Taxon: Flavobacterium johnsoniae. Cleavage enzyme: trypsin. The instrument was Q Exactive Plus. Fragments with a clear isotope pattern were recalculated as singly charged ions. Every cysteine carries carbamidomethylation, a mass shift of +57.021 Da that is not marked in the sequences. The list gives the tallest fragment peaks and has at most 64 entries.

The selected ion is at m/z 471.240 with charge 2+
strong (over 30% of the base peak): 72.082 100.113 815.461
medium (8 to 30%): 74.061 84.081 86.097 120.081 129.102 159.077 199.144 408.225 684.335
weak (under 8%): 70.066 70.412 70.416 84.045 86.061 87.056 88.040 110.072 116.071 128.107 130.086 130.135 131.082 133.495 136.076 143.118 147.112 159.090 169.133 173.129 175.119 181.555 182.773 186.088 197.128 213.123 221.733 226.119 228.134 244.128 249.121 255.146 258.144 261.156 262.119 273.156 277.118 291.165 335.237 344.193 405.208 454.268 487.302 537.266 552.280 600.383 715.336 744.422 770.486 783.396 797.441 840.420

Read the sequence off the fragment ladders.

From precursor m/z 471.240 and charge 2+, the neutral mass comes to 940.465 Da.

y ladder as read from the C-terminus, with water plus a proton (19.018) as the base:
y1 147.112: +128.094 = K
y2 261.156: +114.044 = N
y3 408.225: +147.069 = F
y4 537.266: +129.041 = E
y5 684.335: +147.069 = F
y6 783.396: +99.061 = V
y7 840.420: +57.024 = G
Spacing between the final y ion and MH+: 101.05 = T

b ions in order from the N-terminus, measured from a proton (1.007):
b2 159.077: +158.070 = a mass that would fit A + S, or G + T
b3 258.144: +99.067 = V
b4 405.208: +147.064 = F

Sequence matched: TGVFEFNK (theoretical mass 940.465 Da).

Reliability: high, 99%
Peak identities:
72.082  imm(V)
74.061  a1
84.045  imm(E-H2O)
84.081  imm(K-NH3)
87.056  imm(N)
120.081  imm(F)
129.102  y1-H2O
130.086  y1-NH3
131.082  a2
147.112  y1
159.077  b2
244.128  y2-NH3
258.144  b3
261.156  y2
405.208  b4
408.225  y3
537.266  y4
684.335  y5
783.396  y6
840.420  y7